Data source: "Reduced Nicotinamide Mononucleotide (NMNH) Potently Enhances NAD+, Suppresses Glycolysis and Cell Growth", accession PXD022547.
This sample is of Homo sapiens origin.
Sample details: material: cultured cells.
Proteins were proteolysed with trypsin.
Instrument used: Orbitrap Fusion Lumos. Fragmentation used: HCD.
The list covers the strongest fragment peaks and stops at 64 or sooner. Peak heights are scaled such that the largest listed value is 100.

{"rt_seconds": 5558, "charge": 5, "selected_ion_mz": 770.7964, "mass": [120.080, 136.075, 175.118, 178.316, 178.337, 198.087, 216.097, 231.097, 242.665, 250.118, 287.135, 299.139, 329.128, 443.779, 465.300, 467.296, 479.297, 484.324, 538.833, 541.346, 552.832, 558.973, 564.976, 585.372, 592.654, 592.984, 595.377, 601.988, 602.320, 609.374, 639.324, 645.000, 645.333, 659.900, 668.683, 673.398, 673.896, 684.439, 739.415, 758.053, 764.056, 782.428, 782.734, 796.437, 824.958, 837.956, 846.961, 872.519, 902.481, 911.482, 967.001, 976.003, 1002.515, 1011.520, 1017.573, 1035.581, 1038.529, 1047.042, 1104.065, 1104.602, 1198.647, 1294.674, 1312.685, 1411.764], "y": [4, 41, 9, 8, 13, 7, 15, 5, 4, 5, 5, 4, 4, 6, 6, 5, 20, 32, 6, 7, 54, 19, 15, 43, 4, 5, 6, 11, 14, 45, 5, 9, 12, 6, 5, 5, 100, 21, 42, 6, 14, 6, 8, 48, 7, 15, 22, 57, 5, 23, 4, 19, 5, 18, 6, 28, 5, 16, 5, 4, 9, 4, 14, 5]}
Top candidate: (+229.16)-GK(+229.16)NQAFIEMNTEEAANTMVNYYTSVTPVLR [firm, 99%]
Intensity explained: 78%; Cleavages seen: 22 of 29; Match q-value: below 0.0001; Protein match: Polypyrimidine tract-binding protein 1 (PTBP1, P26599); Organism: Homo sapiens; Observed mass: 3848.946 Da
Peak identities: 120.080 [imm F]; 136.075 [imm Y]; 175.118 [y1]; 198.087 [internal-NT-H2O]; 216.097 [internal-NT]; 231.097 [internal-TE]; 242.665 [y4²⁺]; 287.135 [internal-ANT]; 443.779 [b4²⁺]; 467.296 [y4-NH3]; 479.297 [b5²⁺]; 484.324 [y4]; 552.832 [b6²⁺]; 585.372 [y5]; 609.374 [b7²⁺]; 673.896 [b8²⁺]; 684.439 [y6]; 739.415 [b9²⁺]; 796.437 [b10²⁺]; 837.956 [b11-H2O²⁺]; 846.961 [b11²⁺]; 872.519 [y8]; 902.481 [b12-H2O²⁺]; 911.482 [b12²⁺]; 967.001 [b13-H2O²⁺]; 976.003 [b13²⁺]; 1002.515 [b14-H2O²⁺]; 1011.520 [b14²⁺]; 1017.573 [y9-H2O]; 1035.581 [y9]; 1038.529 [b15-NH3²⁺]; 1047.042 [b15²⁺]; 1104.065 [b16²⁺]; 1198.647 [y10]; 1294.674 [y11-H2O]; 1312.685 [y11]; 1411.764 [y12]